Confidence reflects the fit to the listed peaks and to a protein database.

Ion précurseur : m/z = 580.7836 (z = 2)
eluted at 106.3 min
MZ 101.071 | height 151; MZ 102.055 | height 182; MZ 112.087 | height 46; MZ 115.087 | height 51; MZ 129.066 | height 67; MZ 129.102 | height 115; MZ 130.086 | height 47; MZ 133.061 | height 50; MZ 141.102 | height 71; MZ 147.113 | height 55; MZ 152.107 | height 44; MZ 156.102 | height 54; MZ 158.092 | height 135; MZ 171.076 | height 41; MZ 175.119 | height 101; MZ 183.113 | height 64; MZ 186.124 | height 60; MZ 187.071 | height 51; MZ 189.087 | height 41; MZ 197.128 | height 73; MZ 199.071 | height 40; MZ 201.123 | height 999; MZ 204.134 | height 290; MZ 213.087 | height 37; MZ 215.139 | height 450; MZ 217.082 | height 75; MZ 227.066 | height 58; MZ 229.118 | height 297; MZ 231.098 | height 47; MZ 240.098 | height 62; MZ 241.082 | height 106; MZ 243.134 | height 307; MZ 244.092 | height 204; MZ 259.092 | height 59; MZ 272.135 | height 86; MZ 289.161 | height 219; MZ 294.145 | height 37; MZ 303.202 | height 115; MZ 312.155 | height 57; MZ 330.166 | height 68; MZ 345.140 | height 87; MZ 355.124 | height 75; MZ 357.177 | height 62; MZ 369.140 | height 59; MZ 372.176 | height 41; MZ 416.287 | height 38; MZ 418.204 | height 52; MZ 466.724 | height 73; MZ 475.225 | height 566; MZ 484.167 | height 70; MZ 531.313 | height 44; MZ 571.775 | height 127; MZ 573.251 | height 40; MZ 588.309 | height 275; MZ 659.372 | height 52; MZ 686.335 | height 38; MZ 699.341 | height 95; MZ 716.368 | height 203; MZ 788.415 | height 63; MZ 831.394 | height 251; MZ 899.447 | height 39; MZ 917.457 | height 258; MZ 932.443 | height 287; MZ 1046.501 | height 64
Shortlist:
1. DLTDQLGEGGR (99%)
PTMs: none
Elemental formula: C46H77N15O20
Theoretical neutral mass: 1159.5469 Da
Precursor error: +4.9 ppm
Intensity explained: 67%
Bond coverage: 8 of 10
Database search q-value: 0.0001
Precursor neutral mass: 1159.553 Da
Fragment matches:
- immonium Q, 101.071
- immonium E, 102.055
- immonium R-NH3, 112.087
- y1-NH3, 158.092
- y1, 175.119
- internal-GE, 187.071
- internal-TD-CO, 189.087
- internal-LT-H2O, 197.128
- internal-TD-H2O, 199.071
- a2, 201.123
- internal-LT, 215.139
- internal-TD, 217.082
- b2, 229.118
- internal-DQ, 244.092
- y3-NH3, 272.135
- y3, 289.161
- b3-H2O, 312.155
- b3, 330.166
- internal-TDQ, 345.140
- internal-DQL, 357.177
- y4, 418.204
- y9²⁺, 466.724
- y5, 475.225
- precursor-H2O²⁺, 571.775
- b5, 573.251
- y6, 588.309
- b6, 686.335
- y7-NH3, 699.341
- y7, 716.368
- y8, 831.394
- y9, 932.443
Probably mixed in: LEEEQDLVGK/2 at m/z 580.30, with y1 147.113, y2 204.134, b2 243.134, y3 303.202, b3 372.176, y4 416.287, y5 531.313, y6 659.372, y7 788.415, y8 917.457, y9 1046.501

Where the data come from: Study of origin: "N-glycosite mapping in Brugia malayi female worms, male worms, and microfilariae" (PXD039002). Organism: Brugia malayi. Experimental condition: material: whole worms; time: adult male; treatment: PNGase F deglycosylation in 18O water; extract: total tryptic peptides (no enrichment). Proteins were digested with trypsin. Acquisition was done on Q Exactive.